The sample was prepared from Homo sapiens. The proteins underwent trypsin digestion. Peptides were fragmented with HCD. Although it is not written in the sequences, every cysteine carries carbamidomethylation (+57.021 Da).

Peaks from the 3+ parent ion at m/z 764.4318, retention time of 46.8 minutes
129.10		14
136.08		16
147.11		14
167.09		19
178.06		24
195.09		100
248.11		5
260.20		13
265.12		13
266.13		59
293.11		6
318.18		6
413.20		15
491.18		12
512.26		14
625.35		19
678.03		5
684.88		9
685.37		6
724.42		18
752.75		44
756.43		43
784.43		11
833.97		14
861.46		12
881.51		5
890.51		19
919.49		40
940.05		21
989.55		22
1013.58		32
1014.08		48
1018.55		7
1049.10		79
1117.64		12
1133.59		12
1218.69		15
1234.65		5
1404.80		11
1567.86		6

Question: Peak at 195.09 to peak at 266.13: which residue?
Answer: A difference of 71.04 is observed; it matches alanine (A), residue mass 71.04.

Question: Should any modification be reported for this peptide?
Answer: Negative.

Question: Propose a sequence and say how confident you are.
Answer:
- GHAFVLVYSVTKKETLEELK - very strong

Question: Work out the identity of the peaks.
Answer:
147.11: y1+
260.20: y2+
861.46: y7+
989.55: y8+
1117.64: y9+
1218.69: y10+
1404.80: y12+
1567.86: y13+
784.43: y13++
833.97: y14++
890.51: y15++
940.05: y16++
1013.58: y17++
1049.10: y18++
195.09: b2+
266.13: b3+
413.20: b4+
512.26: b5+
625.35: b6+
724.42: b7+
129.10: y1-H2O+
881.51: y15-H2O++
248.11: b3-H2O+
167.09: a2+
318.18: internal AFV
136.08: immonium Y
1014.08: y17++ isotope

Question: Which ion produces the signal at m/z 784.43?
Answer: The peak at m/z 784.43 belongs to y13++, i.e. the last 13 residues (YSVTKKETLEELK), charge 2+.